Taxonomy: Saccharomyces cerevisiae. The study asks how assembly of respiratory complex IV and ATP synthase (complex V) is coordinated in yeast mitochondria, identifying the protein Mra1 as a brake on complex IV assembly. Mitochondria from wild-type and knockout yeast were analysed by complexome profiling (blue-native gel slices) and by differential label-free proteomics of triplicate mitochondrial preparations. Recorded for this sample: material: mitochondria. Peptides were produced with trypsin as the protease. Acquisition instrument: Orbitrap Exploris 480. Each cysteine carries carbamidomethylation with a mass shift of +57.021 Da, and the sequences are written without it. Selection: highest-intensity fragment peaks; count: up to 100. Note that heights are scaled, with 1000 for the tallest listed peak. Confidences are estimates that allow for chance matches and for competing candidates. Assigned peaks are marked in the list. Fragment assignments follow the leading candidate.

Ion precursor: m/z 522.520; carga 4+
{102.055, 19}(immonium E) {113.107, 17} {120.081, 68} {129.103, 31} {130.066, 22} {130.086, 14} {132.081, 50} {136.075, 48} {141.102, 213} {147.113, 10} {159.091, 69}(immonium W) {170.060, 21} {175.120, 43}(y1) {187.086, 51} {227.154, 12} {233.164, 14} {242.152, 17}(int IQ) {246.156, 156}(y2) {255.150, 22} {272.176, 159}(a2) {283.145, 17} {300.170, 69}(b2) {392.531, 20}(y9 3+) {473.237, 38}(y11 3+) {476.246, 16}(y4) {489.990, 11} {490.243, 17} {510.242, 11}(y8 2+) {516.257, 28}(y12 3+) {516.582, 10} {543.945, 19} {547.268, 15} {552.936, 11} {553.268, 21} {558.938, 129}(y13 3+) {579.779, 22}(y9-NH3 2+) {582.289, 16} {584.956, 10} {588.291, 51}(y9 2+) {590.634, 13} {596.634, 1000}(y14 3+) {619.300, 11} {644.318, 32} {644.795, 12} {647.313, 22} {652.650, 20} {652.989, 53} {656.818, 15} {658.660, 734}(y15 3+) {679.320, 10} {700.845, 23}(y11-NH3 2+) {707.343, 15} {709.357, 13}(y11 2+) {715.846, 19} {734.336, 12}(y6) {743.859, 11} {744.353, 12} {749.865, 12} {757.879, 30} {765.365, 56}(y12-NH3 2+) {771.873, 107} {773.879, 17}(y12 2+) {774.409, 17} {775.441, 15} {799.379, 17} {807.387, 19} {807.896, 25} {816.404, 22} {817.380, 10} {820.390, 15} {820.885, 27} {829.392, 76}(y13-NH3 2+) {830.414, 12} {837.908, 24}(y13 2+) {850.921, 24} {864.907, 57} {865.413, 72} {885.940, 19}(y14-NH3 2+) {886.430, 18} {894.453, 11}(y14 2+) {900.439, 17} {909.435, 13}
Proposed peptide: LWIQELERREEETEAR (very high, 99%)
PTMs: none | Chemical formula: C89H143N27O31 | Monoisotopic mass: 2086.0443 Da | Explained intensity: 65% | Bond coverage: 11 of 15 | Observed mass: 2086.051 Da | Residues whose order the peaks leave open: L6-E7, R9-E10, T13-E14